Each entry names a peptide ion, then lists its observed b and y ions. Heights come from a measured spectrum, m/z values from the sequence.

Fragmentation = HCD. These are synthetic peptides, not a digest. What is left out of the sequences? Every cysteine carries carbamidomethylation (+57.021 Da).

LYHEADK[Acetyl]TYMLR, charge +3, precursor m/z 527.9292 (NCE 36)
175.1190 Th, 45 y1
288.2030 Th, 26 y2
414.2136 Th, 26 b3
419.2435 Th, 65 y3
543.2562 Th, 18 b4
582.3068 Th, 100 y4
614.2933 Th, 13 b5
683.3545 Th, 55 y5
729.3203 Th, 16 b6
853.4600 Th, 3 y6
899.4258 Th, 10 b7

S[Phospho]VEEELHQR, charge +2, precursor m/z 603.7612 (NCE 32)
175.1190 Th, 28 y1
267.0740 Th, 11 b2
277.1639 Th, 4 y4²⁺
303.1775 Th, 63 y2
341.6852 Th, 5 y5²⁺
396.1166 Th, 8 b3
406.2065 Th, 18 y6²⁺
440.2365 Th, 87 y3
470.7278 Th, 51 y7²⁺
520.2620 Th, 15 y8²⁺
525.1592 Th, 2 b4
553.3205 Th, 68 y4
654.2018 Th, 1 b5
682.3631 Th, 64 y5
811.4057 Th, 100 y6
940.4483 Th, 71 y7
1039.5167 Th, 5 y8

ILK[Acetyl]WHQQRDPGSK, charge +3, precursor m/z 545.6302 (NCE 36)
147.1128 Th, 17 y1
227.1754 Th, 4 b2
234.1448 Th, 8 y2
291.1663 Th, 12 y3
388.2191 Th, 100 y4
397.2809 Th, 7 b3
526.7653 Th, 16 y9²⁺
619.8049 Th, 14 y10²⁺
624.3358 Th, 7 b9²⁺
659.3471 Th, 7 y6
704.8577 Th, 19 y11²⁺
761.3997 Th, 15 y12²⁺
787.4057 Th, 5 y7
915.4643 Th, 12 y8
1052.5232 Th, 8 y9

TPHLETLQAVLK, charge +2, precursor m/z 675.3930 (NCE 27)
147.1128 Th, 2 y1
199.1077 Th, 1 b2
260.1969 Th, 4 y2
336.1666 Th, 3 b3
449.2507 Th, 1 b4
496.2640 Th, 2 b9²⁺
576.3428 Th, 100 y10²⁺
624.8691 Th, 6 y11²⁺
772.4927 Th, 3 y7
901.5353 Th, 10 y8
991.5208 Th, 3 b9
1014.6194 Th, 7 y9
1090.5891 Th, 2 b10
1151.6783 Th, 3 y10

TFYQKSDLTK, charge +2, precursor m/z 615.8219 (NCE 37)
147.1128 Th, 53 y1
248.1605 Th, 52 y2
249.1234 Th, 100 b2
361.2445 Th, 31 y3
412.1867 Th, 13 b3
476.2715 Th, 17 y4
491.7638 Th, 18 y8²⁺
563.3035 Th, 70 y5
565.2980 Th, 11 y9²⁺
691.3985 Th, 77 y6
819.4570 Th, 29 y7
870.3992 Th, 5 b7
982.5204 Th, 69 y8

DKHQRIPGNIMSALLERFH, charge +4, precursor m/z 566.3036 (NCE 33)
156.0768 Th, 100 y1
230.1268 Th, 4 y3²⁺
244.1292 Th, 8 b2
303.1452 Th, 3 y2
333.1775 Th, 4 b5²⁺
351.1901 Th, 13 y5²⁺
381.1881 Th, 3 b3
389.7196 Th, 10 b6²⁺
407.7321 Th, 9 y6²⁺
443.2507 Th, 6 y7²⁺
459.2463 Th, 12 y3
466.7567 Th, 3 b8²⁺
486.7667 Th, 3 y8²⁺
521.2805 Th, 3 b14³⁺
523.7781 Th, 26 b9²⁺
533.2888 Th, 5 y14³⁺
552.2869 Th, 8 y9²⁺
580.3202 Th, 29 b10²⁺
588.2889 Th, 37 y4
628.0087 Th, 8 y16³⁺
645.8404 Th, 10 b11²⁺
654.0230 Th, 5 b17³⁺
673.6950 Th, 19 y17³⁺
689.3564 Th, 18 b12²⁺
694.3612 Th, 4 y12²⁺
701.3729 Th, 47 y5
724.8750 Th, 22 b13²⁺
742.8876 Th, 4 y13²⁺
778.4318 Th, 5 b6
781.4170 Th, 6 b14²⁺
814.4570 Th, 17 y6
885.4941 Th, 6 y7
972.5261 Th, 13 y8
1103.5667 Th, 3 y9

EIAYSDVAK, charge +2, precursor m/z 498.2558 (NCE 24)
147.1128 Th, 9 y1
218.1499 Th, 6 y2
243.1339 Th, 17 b2
314.1711 Th, 4 b3
317.2183 Th, 3 y3
341.6740 Th, 11 y6²⁺
377.1925 Th, 22 y7²⁺
432.2453 Th, 10 y4
433.7346 Th, 2 y8²⁺
519.2773 Th, 87 y5
682.3406 Th, 55 y6
753.3777 Th, 100 y7
866.4618 Th, 3 y8

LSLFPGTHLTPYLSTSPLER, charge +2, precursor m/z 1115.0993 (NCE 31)
175.1190 Th, 15 y1
201.1234 Th, 9 b2
304.1616 Th, 2 y2
314.2074 Th, 16 b3
461.2758 Th, 4 b4
514.2984 Th, 13 y4
601.3304 Th, 7 y5
702.3781 Th, 6 y6
716.3978 Th, 2 b7
757.4041 Th, 8 y13²⁺
789.4101 Th, 16 y7
807.9279 Th, 2 y14²⁺
836.4387 Th, 5 y15²⁺
853.4567 Th, 14 b8
884.9650 Th, 100 y16²⁺
902.4942 Th, 6 y8
958.4993 Th, 27 y17²⁺
966.5407 Th, 13 b9
1015.0413 Th, 3 y18²⁺
1058.5573 Th, 4 y19²⁺
1065.5575 Th, 4 y9
1067.5884 Th, 17 b10
1162.6102 Th, 97 y10
1263.6580 Th, 57 y11
1376.7421 Th, 30 y12
1440.7886 Th, 2 b13
1513.8009 Th, 23 y13
1614.8486 Th, 4 y14
1671.8701 Th, 8 y15
1768.9229 Th, 35 y16

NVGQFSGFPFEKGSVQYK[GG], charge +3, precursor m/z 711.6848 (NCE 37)
136.0737 Th, 26 immonium Y
214.1186 Th, 75 b2
261.1557 Th, 100 y1
271.1401 Th, 21 b3
399.1987 Th, 5 b4
424.2191 Th, 84 y2
546.2671 Th, 2 b5
552.2776 Th, 7 y3
600.3064 Th, 3 y9²⁺
648.8328 Th, 6 y10²⁺
651.3461 Th, 4 y4
722.3670 Th, 2 y11²⁺
738.3781 Th, 7 y5
795.3995 Th, 6 y6
837.3890 Th, 3 b8
855.4177 Th, 5 b16²⁺
923.4945 Th, 15 y7
1052.5371 Th, 6 y8
1199.6055 Th, 4 y9
1296.6583 Th, 28 y10
1443.7267 Th, 4 y11
1500.7482 Th, 2 y12
1587.7802 Th, 2 y13

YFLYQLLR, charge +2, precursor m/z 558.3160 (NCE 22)
175.1190 Th, 13 y1
288.2030 Th, 7 y2
311.1390 Th, 70 b2
401.2871 Th, 9 y3
403.2502 Th, 7 y6²⁺
424.2231 Th, 26 b3
476.7844 Th, 5 y7²⁺
529.3456 Th, 19 y4
587.2864 Th, 5 b4
692.4090 Th, 59 y5
805.4930 Th, 100 y6
828.4291 Th, 4 b6
941.5131 Th, 4 b7
952.5615 Th, 10 y7